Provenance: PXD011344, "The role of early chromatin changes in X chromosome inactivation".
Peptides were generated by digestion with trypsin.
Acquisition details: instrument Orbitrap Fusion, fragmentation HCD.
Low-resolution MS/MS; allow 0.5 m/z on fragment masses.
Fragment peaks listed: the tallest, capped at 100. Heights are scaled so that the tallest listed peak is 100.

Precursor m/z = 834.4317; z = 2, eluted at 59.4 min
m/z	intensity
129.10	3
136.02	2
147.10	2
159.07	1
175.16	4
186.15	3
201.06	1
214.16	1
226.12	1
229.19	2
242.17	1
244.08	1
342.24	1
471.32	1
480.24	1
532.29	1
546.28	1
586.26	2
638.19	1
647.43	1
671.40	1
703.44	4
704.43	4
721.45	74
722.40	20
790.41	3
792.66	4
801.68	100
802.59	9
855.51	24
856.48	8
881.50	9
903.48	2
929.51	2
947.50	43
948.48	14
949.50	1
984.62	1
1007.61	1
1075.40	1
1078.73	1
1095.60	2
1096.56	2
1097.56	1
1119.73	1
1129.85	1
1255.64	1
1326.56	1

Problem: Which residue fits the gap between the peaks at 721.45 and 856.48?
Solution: Between the peaks lies a gap of 135.03, matching cysteine (C) with dioxidation, for which the residue mass is 135.00.

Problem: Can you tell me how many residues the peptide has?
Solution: It contains 14 residues.

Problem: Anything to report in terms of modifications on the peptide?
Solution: Yes, it carries dioxidation on C8.

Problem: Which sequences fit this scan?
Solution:
1. VTNRDIIC[Dioxidation]QIAYAR (confidence 90%)

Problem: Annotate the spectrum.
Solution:
175.16,y1
721.45,y6
856.48,y7
586.26,b5
947.50,b8
703.44,y6-H2O
704.43,y6-NH3
929.51,b8-H2O
136.02,immonium Y
722.40,y6 isotope
948.48,b8 isotope

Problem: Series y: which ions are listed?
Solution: y1, y6 and y7.

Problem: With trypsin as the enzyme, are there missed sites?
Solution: No cut occurred after R4, so the count is 1.

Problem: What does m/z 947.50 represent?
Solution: m/z 947.50, ion b8, the first 8 residues (VTNRDIIC), charge 1+.

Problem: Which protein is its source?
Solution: Large ribosomal subunit protein uL18 (Rpl5, P47962), residues 55 to 68.